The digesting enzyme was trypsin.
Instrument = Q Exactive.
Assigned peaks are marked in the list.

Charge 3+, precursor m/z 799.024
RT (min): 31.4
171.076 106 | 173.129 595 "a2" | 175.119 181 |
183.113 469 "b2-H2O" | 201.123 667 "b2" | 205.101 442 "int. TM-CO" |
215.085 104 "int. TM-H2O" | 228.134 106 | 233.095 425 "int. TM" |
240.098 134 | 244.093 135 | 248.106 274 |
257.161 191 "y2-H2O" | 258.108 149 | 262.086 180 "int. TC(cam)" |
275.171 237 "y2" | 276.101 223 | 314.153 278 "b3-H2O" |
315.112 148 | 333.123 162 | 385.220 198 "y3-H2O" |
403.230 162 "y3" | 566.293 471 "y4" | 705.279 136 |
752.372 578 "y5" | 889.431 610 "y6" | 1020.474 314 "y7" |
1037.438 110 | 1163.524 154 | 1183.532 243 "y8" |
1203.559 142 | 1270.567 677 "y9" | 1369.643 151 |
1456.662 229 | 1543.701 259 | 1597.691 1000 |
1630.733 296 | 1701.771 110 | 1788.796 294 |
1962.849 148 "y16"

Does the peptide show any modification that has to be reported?
Modified: yes (carbamidomethylation on C5).

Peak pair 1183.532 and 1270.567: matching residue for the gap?
Difference 87.035, in line with serine (S) (residue mass 87.032).

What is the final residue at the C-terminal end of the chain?
That is lysine (K).

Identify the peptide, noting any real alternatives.
VTMTC(cam)SASSSISYMHWYQQK (prob. 99%)